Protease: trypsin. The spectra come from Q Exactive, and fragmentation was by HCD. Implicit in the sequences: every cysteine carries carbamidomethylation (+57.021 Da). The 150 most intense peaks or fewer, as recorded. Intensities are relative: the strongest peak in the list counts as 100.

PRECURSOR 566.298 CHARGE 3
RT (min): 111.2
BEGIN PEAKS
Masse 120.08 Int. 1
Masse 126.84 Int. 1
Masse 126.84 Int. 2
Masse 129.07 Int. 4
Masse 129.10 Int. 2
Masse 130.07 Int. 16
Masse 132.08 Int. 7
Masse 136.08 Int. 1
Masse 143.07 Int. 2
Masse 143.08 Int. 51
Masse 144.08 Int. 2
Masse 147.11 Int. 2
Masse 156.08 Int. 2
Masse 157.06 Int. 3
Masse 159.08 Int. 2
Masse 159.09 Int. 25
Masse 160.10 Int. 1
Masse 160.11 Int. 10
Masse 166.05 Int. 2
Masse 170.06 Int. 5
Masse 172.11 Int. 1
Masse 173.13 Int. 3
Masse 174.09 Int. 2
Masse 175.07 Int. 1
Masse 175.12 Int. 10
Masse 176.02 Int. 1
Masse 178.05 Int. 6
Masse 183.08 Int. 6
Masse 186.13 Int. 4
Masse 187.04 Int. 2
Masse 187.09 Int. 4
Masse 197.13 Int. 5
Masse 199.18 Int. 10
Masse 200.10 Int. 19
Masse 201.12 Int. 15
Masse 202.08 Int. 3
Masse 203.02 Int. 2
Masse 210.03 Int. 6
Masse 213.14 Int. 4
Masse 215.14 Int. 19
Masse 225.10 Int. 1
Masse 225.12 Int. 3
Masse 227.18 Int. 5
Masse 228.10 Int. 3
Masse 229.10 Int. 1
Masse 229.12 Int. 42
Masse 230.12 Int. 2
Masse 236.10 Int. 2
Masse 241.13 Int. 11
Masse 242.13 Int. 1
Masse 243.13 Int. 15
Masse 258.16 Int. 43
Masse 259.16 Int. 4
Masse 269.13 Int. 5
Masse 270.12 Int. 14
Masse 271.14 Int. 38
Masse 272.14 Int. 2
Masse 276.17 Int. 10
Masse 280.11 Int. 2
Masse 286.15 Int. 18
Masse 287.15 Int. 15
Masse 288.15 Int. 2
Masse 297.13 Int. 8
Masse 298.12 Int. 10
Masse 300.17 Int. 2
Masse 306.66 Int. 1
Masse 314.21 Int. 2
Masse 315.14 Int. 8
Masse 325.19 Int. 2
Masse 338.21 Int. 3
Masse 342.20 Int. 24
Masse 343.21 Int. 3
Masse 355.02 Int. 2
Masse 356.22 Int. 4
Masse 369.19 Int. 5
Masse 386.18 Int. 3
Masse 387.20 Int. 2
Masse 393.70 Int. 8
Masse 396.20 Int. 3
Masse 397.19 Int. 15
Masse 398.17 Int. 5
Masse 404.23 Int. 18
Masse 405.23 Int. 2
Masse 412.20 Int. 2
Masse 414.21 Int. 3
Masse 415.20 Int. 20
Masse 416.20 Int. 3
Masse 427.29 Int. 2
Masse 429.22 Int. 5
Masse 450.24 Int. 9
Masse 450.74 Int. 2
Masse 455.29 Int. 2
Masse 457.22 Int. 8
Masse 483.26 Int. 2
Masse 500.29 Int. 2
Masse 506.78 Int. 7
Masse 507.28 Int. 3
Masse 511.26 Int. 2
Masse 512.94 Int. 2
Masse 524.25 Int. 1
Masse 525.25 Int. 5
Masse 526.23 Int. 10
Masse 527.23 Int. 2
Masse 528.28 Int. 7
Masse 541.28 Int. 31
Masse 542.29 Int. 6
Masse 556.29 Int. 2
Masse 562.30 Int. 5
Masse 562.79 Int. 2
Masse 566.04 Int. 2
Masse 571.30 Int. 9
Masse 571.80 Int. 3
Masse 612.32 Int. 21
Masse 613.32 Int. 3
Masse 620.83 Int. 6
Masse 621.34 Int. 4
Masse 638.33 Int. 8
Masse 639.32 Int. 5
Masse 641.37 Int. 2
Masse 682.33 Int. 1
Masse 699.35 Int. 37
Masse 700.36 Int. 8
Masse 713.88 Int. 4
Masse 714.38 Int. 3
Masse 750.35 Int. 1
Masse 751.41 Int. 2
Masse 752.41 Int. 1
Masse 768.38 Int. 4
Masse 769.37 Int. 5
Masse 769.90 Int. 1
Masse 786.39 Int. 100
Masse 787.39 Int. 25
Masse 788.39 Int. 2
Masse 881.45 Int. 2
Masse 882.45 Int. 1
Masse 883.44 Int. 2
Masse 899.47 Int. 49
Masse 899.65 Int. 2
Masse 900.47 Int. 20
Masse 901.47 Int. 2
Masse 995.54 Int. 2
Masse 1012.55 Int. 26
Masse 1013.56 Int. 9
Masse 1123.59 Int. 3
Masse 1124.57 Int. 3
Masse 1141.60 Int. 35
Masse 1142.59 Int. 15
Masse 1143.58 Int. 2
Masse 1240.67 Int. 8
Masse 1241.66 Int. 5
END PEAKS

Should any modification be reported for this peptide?
No, none.

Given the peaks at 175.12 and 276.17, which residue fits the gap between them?
That is a gap of 101.05, so it matches threonine (T) (residue mass 101.05).

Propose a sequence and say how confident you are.
- AAQWVELLSSAHQTR [near certain]

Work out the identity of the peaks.
* 786.39 = y7
* 143.08 = b2
* 899.47 = y8
* 258.16 = y2-H2O
* 229.12 = VE internal
* 271.14 = b3
* 699.35 = y6
* 1141.60 = y10
* 541.28 = y4
* 1012.55 = y9
* 787.39 = y7 13C
* 159.09 = imm W
* 342.20 = VEL internal
* 612.32 = y5
* 415.20 = WVE internal
* 900.47 = y8 13C
* 200.10 = AQ internal
* 215.14 = EL-CO internal
* 404.23 = y3
* 286.15 = WV internal
* 201.12 = LS internal
* 243.13 = EL internal
* 287.15 = QW-CO internal
* 1142.59 = y10 13C
* 397.19 = WVE-H2O internal
* 199.18 = LL-CO internal
* 175.12 = y1
* 276.17 = y2
* 1013.56 = y9 13C
* 571.30 = y10++
* 450.24 = y8++
* 457.22 = b4
* 393.70 = y7++
* 315.14 = QW internal
* 638.33 = b12-H2O++
* 700.36 = y6 13C
* 1240.67 = y11
* 528.28 = WVEL internal
* 506.78 = y9++
* 542.29 = y4 13C
* 620.83 = y11++
* 227.18 = LL internal
* 429.22 = a4
* 562.30 = y10-H2O++
* 259.16 = y2-H2O 13C
* 621.34 = y11++ 13C
* 713.88 = y12++
* 768.38 = y7-H2O
* 356.22 = ELL internal
* 1123.59 = y10-H2O
* 157.06 = SS-H2O internal
* 714.38 = y12++ 13C
* 416.20 = WVE internal 13C
* 571.80 = y10++ 13C
* 225.12 = EL-H2O internal
* 613.32 = y5 13C
* 414.21 = QWV internal
* 507.28 = y9++ 13C
* 338.21 = ELL-H2O internal
* 386.18 = AQW internal
* 343.21 = VEL internal 13C
* 1124.57 = y10-NH3
* 173.13 = LS-CO internal
* 788.39 = y7 13C2
* 562.79 = y10-NH3++
* 272.14 = b3 13C
* 556.29 = b5
* 230.12 = VE internal 13C
* 288.15 = LSS internal
* 901.47 = y8 13C2
* 387.20 = y3-NH3
* 455.29 = VELL internal
* 144.08 = b2 13C
* 450.74 = y8++ 13C
* 314.21 = LLS internal
* 159.08 = SA internal
* 881.45 = y8-H2O
* 405.23 = y3 13C
* 160.10 = imm W 13C
* 306.66 = y5++
* 882.45 = y8-H2O 13C
* 682.33 = y6-NH3
* 175.07 = SS internal
* 172.11 = AQ-CO internal
* 524.25 = y4-NH3

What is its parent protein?
Uncharacterized protein (LtaPh_1507700, A0A640KDV4, Leishmania tarentolae), residues 472 to 486.

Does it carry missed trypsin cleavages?
Count: 0.

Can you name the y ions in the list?
y1, y2, y3, y4, y5, y6, y7, y8, y9, y10, y11 and y12.

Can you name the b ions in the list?
b2, b3, b4 and b5.